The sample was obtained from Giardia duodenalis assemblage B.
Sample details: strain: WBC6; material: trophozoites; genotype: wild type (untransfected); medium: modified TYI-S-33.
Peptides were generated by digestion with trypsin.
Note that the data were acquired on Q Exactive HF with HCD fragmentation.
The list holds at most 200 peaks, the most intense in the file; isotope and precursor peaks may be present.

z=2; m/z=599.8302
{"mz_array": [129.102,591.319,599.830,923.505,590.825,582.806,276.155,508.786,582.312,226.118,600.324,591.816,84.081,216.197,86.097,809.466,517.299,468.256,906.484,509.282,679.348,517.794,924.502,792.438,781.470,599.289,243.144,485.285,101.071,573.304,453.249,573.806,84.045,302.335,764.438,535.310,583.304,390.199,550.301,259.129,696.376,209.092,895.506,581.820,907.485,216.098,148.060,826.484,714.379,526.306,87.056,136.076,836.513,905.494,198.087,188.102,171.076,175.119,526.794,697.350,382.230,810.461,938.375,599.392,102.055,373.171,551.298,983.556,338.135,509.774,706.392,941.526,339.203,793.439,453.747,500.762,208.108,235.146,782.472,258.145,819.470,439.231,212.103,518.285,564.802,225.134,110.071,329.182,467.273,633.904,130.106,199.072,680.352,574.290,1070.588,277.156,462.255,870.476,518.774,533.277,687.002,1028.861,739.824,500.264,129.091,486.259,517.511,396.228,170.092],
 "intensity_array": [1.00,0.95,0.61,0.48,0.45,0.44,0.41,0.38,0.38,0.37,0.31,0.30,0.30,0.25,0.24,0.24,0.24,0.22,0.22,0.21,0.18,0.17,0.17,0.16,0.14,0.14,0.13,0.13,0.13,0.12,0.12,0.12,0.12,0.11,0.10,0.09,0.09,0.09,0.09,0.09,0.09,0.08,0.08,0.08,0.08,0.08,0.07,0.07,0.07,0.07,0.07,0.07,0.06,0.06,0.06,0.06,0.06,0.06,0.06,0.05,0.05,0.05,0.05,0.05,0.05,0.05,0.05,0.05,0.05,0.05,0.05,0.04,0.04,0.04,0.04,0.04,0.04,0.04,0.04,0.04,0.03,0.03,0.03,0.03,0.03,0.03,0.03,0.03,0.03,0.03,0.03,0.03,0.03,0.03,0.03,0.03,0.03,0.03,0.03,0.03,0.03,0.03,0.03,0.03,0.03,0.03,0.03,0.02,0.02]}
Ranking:
1. QSLRPNLNKE [99%]
PTMs: none
Explained intensity: 56%
Protein: 60S ribosomal protein L29 (QR46_4354, A0A132NPH7)
Observed mass: 1197.646 Da
Assigned peaks:
591.319 → precursor-NH3++
599.830 → precursor++
923.505 → b8+
590.825 → precursor-H2O++
276.155 → y2+
591.816 → precursor-NH3++ M+1
84.081 → imm. K-NH3
86.097 → imm. L/I
809.466 → b7+
517.299 → b9-H2O++
468.256 → b4-NH3+
906.484 → b8-NH3+
679.348 → b6-NH3+
924.502 → b8+ M+1
792.438 → b7-NH3+
781.470 → a7+
243.144 → internal NK
485.285 → b4+
101.071 → a1+
453.249 → b8-H2O++
84.045 → imm. E-H2O
390.199 → y3+
259.129 → y2-NH3+
696.376 → b6+
895.506 → a8+
907.485 → b8-NH3+ M+1
216.098 → b2+
148.060 → y1+
714.379 → y6+
526.306 → b9++
87.056 → imm. N
905.494 → b8-H2O+
198.087 → b2-H2O+
188.102 → a2+
526.794 → y9-H2O++
697.350 → y6-NH3+
102.055 → imm. E
373.171 → y3-NH3+
983.556 → y8+
793.439 → b7-NH3+ M+1
453.747 → b8-H2O++ M+1
782.472 → a7+ M+1
258.145 → y2-H2O+
439.231 → internal PNLN
212.103 → internal PN
329.182 → b3+
467.273 → b4-H2O+
199.072 → b2-NH3+
680.352 → b6-NH3+ M+1
1070.588 → y9+
277.156 → y2+ M+1
462.255 → b8++
870.476 → y7+
486.259 → y4-NH3+
396.228 → b7-H2O++